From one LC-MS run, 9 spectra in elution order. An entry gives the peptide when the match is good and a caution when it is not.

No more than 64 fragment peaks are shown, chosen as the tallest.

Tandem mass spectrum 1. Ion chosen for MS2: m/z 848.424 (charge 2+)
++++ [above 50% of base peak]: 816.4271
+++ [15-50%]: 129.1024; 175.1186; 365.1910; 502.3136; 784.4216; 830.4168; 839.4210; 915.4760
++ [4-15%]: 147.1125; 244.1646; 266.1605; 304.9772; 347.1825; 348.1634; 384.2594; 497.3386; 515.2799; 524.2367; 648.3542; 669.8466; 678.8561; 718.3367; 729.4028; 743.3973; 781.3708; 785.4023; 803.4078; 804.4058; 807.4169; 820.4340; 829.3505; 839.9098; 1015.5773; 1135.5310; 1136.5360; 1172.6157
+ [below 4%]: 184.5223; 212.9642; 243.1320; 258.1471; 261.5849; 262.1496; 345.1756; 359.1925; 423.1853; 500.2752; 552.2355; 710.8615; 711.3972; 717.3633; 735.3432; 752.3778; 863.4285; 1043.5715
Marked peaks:
- 816.4271: prec-CH4SO++
- 129.1024: y1-H2O
- 915.4760: b9
- 839.4210: prec-H2O++
- 384.2594: b4
- 839.9098: prec-NH3++
- 147.1125: y1
- 524.2367: y4
- 497.3386: b5
- 1015.5773: a10
- 1172.6157: b11
- 781.3708: y6
- 1043.5715: b10
- 423.1853: y3
- 359.1925: y3-CH4SO
- 258.1471: y2-H2O
Matches:
1. LGGK[Dimethyl]LSSEDKETM[Oxidation]EK - 85%
2. another sequence or form - 15%
Order not shown by the fragments: L1-K4, S6-D9, M13-E14

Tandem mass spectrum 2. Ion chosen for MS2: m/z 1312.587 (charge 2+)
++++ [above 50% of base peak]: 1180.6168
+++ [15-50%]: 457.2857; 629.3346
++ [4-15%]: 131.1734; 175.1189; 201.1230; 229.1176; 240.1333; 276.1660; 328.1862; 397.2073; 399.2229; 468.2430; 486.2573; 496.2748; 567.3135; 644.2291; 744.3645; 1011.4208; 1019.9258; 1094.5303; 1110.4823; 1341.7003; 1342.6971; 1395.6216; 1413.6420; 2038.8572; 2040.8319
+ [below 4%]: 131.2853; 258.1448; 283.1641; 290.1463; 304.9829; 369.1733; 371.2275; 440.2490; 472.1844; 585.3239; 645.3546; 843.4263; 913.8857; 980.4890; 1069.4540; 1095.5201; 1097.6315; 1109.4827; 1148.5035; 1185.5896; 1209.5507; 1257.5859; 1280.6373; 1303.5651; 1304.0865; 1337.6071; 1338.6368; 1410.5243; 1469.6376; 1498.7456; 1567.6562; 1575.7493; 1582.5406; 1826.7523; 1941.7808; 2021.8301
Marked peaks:
- 457.2857: y4
- 629.3346: y6
- 2038.8572: y19
- 328.1862: b3
- 468.2430: b5-H2O
- 1019.9258: y19++
- 229.1176: b2
- 1395.6216: y13
- 1094.5303: y10
- 399.2229: b4
- 567.3135: b6-H2O
- 486.2573: b5
- 175.1189: y1
- 1011.4208: y19-NH3++
- 240.1333: int VAS-H2O
- 644.2291: int PDMQGD
- 744.3645: y7
- 201.1230: a2
- 1826.7523: y17
- 1567.6562: y15
- 980.4890: y9
- 913.8857: y17++
- 1303.5651: prec-NH3++
- 1148.5035: y22++
- 371.2275: a4
- 2021.8301: y19-NH3
- 258.1448: int VAS
- 1095.5201: b11-H2O
- 1209.5507: y11
- 1069.4540: y20++
- 843.4263: y8
- 472.1844: int PDMQ
- 1941.7808: y18
- 585.3239: b6
Matches:
1. DLVASVPDMQGDGEDNHVDGDKGPR via the M+1 peak - 99%
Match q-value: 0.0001; Order not shown by the fragments: D1-L2, M9-Q10, G11-D12, G13-E14, G20-D21, K22-P24

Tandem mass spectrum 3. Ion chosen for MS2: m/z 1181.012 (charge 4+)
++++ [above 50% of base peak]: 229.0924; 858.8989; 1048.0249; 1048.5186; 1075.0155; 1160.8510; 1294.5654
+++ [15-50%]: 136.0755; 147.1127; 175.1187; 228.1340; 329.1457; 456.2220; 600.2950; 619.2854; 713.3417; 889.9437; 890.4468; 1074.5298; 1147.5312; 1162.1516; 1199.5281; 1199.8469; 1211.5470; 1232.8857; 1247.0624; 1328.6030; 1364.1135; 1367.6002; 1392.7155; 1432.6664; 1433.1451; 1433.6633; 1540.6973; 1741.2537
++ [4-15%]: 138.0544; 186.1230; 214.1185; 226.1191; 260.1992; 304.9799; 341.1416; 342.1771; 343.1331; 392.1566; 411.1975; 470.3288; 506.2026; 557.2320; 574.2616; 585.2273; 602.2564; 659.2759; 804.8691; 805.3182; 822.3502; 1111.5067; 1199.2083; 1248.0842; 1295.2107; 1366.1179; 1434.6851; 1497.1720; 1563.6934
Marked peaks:
- 1160.8510: y29+++
- 858.8989: y14++
- 1328.6030: y11
- 619.2854: b5
- 228.1340: b2
- 136.0755: imm Y
- 713.3417: y12++
- 175.1187: y1
- 456.2220: b4
- 1364.1135: y23++
- 1247.0624: y21++
- 1432.6664: y24++
- 1211.5470: y20++
- 1367.6002: y35+++
- 600.2950: y10++
- 602.2564: b5-NH3
- 506.2026: int NNNY
- 1111.5067: y18++
- 342.1771: b3
- 822.3502: b7-NH3
- 1497.1720: y25++
- 659.2759: b6-NH3
- 392.1566: int NNY
- 1199.2083: y30+++
Matches:
1. INNNYGYGEVDPQMMEHAYAEANYLDQYPEGERPEEQQAR via the M+2 peak - 70%
2. INNNYGYGEVDPQ[Deamidated]MMEHAYAEANYLDQYPEGERPEEQQAR via the M+1 peak - 15%
Deamidation and a 13C precursor both add about 1 Da.

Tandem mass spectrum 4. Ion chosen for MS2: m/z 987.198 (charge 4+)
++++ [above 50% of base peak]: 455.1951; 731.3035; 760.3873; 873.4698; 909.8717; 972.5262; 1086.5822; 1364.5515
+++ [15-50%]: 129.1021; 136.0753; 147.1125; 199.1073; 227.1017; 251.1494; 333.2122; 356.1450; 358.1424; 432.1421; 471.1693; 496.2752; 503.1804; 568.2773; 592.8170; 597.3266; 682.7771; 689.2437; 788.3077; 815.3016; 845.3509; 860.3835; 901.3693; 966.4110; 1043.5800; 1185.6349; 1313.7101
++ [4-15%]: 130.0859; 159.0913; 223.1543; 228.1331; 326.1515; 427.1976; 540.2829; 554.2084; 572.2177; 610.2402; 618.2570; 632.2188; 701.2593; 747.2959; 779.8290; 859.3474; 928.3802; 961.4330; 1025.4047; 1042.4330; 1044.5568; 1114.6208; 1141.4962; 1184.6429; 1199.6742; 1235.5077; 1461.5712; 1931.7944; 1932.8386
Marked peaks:
- 972.5262: y8
- 1364.5515: b11
- 873.4698: y7
- 455.1951: int EPPM
- 909.8717: b15++
- 731.3035: b12++
- 1086.5822: y9
- 760.3873: y6
- 682.7771: b11++
- 471.1693: int PEED
- 966.4110: b16++
- 568.2773: int PPMEI
- 227.1017: int EP
- 597.3266: y5
- 333.2122: y3
- 356.1450: int PEE
- 860.3835: b7
- 845.3509: b14++
- 496.2752: y4
- 1313.7101: y11
- 251.1494: b2
- 901.3693: b15-NH3++
- 147.1125: y1
- 199.1073: int EP-CO
- 358.1424: int PME
- 136.0753: imm Y
- 129.1021: y1-H2O
- 1235.5077: b10
- 779.8290: b13++
- 701.2593: int PEEDTE
- 1199.6742: y10
- 618.2570: b10++
- 223.1543: a2
- 747.2959: b6
- 228.1331: int NL
- 326.1515: int PPM
- 610.2402: b5
- 572.2177: int PEEDT
- 961.4330: b8
- 130.0859: y1-NH3
Matches:
1. HLDEDHLTC[Carbamidomethyl]NEPPMEIPEEDTENLNVIYTYSVK via the M+1 peak - 99%
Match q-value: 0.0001; Order not shown by the fragments: H1-L2, D3-D5, C9-N10, P17-E22, S31-V32

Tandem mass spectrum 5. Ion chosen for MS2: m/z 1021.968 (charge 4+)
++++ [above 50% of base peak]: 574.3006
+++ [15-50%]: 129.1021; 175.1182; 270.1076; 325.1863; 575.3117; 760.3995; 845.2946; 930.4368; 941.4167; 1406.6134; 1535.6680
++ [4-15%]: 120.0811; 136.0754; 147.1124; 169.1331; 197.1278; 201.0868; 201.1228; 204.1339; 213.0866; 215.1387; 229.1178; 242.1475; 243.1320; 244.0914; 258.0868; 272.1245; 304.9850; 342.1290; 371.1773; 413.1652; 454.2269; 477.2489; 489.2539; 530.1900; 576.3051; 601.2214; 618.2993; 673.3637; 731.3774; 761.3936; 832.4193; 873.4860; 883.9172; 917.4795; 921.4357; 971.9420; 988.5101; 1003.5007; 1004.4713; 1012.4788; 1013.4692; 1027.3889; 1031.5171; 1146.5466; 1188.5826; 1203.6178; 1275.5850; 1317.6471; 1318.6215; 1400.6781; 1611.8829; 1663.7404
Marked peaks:
- 574.3006: y5
- 129.1021: y1-H2O
- 270.1076: int PDG
- 760.3995: y7
- 136.0754: imm Y
- 530.1900: int PDGME
- 147.1124: y1
- 204.1339: y2
- 673.3637: y6
- 832.4193: b8
- 477.2489: y4
- 873.4860: y8
- 988.5101: y9
- 1188.5826: y11
- 272.1245: int DGV
Matches:
1. YGQDGVVILQSSQDRDTMDTGVPDGMEAEDLSVPC[Carbamidomethyl]LGK via the M+2 peak - 90%
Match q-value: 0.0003; Order not shown by the fragments: Y1-I8, L9-E27, A28-E29, C35-L36

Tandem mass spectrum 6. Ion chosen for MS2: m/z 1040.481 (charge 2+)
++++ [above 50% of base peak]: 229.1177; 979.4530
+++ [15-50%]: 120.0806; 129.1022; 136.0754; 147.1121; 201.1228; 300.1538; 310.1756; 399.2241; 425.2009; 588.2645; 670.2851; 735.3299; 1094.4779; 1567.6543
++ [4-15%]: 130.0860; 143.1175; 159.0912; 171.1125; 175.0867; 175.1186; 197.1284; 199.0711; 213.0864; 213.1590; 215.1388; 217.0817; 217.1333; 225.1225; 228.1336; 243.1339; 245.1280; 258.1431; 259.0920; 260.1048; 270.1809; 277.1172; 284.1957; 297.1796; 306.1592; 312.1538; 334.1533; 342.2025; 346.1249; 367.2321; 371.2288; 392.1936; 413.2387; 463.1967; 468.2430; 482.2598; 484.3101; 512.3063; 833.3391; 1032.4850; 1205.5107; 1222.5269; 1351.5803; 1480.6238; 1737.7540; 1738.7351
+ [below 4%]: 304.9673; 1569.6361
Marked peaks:
- 979.4530: y7
- 229.1177: b2
- 310.1756: y2
- 201.1228: a2
- 588.2645: y4
- 735.3299: y5
- 1567.6543: y12
- 300.1538: int ELG
- 120.0806: imm F
- 670.2851: int PFFYD
- 425.2009: y3
- 399.2241: b4
- 1094.4779: y8
- 129.1022: y1-H2O
- 147.1121: y1
- 136.0754: imm Y
- 1351.5803: y10
- 217.0817: int SE
- 171.1125: int LG
- 484.3101: a5
- 1205.5107: y9-NH3
- 413.2387: int ELGL
- 392.1936: int PFF
- 213.0864: int DP
- 1480.6238: y11
- 130.0860: y1-NH3
- 245.1280: int PF
- 346.1249: int SEE
- 259.0920: int EE
- 284.1957: int LGL
- 342.2025: b3
- 512.3063: b5
- 215.1388: int EL-CO
- 258.1431: int GLS
- 371.2288: a4
- 143.1175: int LG-CO
- 1222.5269: y9
- 217.1333: int PF-CO
- 225.1225: int EL-H2O
- 199.0711: int SE-H2O
- 243.1339: int EL
- 1737.7540: y14
Matches:
1. VELGLSEEQDPFFYDYK via the M+1 peak - 99%
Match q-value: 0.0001; Order not shown by the fragments: V1-E2, P11-F12

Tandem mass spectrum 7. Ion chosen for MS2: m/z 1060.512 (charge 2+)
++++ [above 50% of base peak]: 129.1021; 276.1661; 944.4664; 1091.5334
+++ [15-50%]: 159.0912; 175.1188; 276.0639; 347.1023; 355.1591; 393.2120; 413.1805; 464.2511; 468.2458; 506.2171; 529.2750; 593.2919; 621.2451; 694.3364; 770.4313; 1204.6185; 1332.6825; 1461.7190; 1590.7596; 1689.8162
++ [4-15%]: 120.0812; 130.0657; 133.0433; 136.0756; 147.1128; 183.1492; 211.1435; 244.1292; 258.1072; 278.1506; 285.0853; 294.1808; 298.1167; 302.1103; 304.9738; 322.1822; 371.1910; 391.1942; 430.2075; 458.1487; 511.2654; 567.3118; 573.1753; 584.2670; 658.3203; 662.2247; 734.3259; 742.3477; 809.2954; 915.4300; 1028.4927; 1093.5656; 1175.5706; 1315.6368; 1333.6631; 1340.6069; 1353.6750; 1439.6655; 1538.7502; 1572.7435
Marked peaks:
- 944.4664: y8
- 276.1661: y2
- 1091.5334: y9
- 1590.7596: y13
- 529.2750: b4
- 1204.6185: y10
- 175.1188: y1
- 1461.7190: y12
- 506.2171: y4
- 159.0912: imm W
- 413.1805: b3-NH3
- 621.2451: y5
- 1689.8162: y14
- 1332.6825: y11
- 658.3203: b5
- 391.1942: y3
- 244.1292: int DK
- 511.2654: b4-H2O
- 430.2075: b3
- 120.0812: imm F
- 734.3259: y6
- 1175.5706: b9
- 1028.4927: b8
- 302.1103: b2
- 258.1072: int EQ
- 371.1910: int EQL
- 183.1492: int PL-CO
- 211.1435: int PL
- 1315.6368: y11-NH3
- 1572.7435: y13-H2O
Matches:
1. WDKVEEQLFPLIDDDTR via the M+1 peak - 90%
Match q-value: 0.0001; Order not shown by the fragments: W1-D2, P10-L11

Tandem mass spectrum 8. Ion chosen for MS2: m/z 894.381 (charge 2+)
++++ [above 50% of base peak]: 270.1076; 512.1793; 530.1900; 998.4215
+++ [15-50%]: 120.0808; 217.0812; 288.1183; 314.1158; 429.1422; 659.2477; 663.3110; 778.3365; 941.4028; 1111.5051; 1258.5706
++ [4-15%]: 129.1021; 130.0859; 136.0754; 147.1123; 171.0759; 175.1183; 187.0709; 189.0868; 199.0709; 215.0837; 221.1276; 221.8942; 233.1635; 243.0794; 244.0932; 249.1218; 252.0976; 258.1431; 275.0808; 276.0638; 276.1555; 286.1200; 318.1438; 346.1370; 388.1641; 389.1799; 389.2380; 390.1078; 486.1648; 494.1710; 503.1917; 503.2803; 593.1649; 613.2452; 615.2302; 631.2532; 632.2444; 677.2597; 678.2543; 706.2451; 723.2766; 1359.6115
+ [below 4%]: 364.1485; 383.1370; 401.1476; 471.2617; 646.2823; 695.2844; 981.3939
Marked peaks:
- 998.4215: y8
- 512.1793: b5-H2O
- 530.1900: b5
- 270.1076: int ADT-H2O
- 1111.5051: y9
- 314.1158: b3
- 659.2477: b6-H2O
- 778.3365: y6
- 217.0812: int DT
- 663.3110: y5
- 429.1422: b4
- 941.4028: y7
- 288.1183: int ADT
- 120.0808: imm F
- 1258.5706: y10
- 503.2803: y4
- 199.0709: int DT-H2O
- 215.0837: a2
- 243.0794: b2
- 187.0709: int AD
- 258.1431: y2-H2O
- 147.1123: y1
- 276.1555: y2
- 389.2380: y3
- 221.1276: int TF-CO
- 390.1078: int DC[Carbamidomethyl]N
- 189.0868: int DT-CO
- 130.0859: y1-NH3
- 275.0808: int C[Carbamidomethyl]N
- 129.1021: y1-H2O
- 346.1370: int DTF-H2O
- 388.1641: int C[Carbamidomethyl]NL
- 276.0638: int DC[Carbamidomethyl]
- 286.1200: a3
- 677.2597: b6
- 249.1218: int TF
- 136.0754: imm Y
- 503.1917: int DC[Carbamidomethyl]NL
- 1359.6115: y11
- 981.3939: y8-NH3
- 364.1485: int DTF
- 646.2823: y5-NH3
- 401.1476: a4
Matches:
1. C[Pyro-carbamidomethyl]VADTFLGYDC[Carbamidomethyl]NLEK - 75%
2. another sequence or form - 25%

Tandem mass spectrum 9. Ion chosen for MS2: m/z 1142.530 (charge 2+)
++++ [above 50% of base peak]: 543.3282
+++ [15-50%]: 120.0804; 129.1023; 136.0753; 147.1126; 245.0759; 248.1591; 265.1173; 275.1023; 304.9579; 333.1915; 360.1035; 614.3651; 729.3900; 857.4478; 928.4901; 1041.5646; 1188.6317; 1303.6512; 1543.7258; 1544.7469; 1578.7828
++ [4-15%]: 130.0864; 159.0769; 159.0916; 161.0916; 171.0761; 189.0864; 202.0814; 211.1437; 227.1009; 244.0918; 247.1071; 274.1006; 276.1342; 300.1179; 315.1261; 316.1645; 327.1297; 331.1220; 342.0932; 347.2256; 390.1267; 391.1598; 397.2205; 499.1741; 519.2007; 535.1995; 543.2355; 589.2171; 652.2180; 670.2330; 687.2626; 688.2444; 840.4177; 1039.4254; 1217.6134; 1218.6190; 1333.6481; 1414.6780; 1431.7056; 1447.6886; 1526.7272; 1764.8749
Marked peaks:
- 543.3282: y4
- 614.3651: y5
- 333.1915: y2
- 928.4901: y8
- 1578.7828: y13
- 120.0804: imm F
- 1303.6512: y11
- 729.3900: y6
- 147.1126: y1
- 1188.6317: y10
- 1041.5646: y9
- 129.1023: y1-H2O
- 857.4478: y7
- 159.0916: imm W
- 211.1437: int PL
- 244.0918: int EN
- 171.0761: b2-H2O
- 300.1179: b3-H2O
- 189.0864: b2
- 202.0814: int NS
- 1431.7056: y12
- 1414.6780: y12-NH3
- 397.2205: int PLW
- 316.1645: y2-NH3
- 840.4177: y7-NH3
- 688.2444: b7-NH3
- 130.0864: y1-NH3
- 391.1598: int FQD
- 161.0916: a2
- 687.2626: b7-H2O
- 274.1006: int SN[Deamidated]A
- 276.1342: int FQ
- 1764.8749: y15
- 519.2007: b5
- 315.1261: int AQD
- 331.1220: int ENS
Matches:
1. STENSN[Deamidated]AFQDFLAQDAPLWK via the M+1 peak - 85%
2. another sequence or form - 15%
Order not shown by the fragments: S1-T2, E3-S5, N6-A7, P17-L18

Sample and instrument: The sample was prepared from Mus musculus. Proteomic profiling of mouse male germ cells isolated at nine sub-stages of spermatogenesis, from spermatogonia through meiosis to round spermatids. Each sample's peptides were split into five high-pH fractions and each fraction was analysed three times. Proteins were proteolysed with trypsin. Mass spectrometer: Q Exactive HF. Fragmentation method: HCD.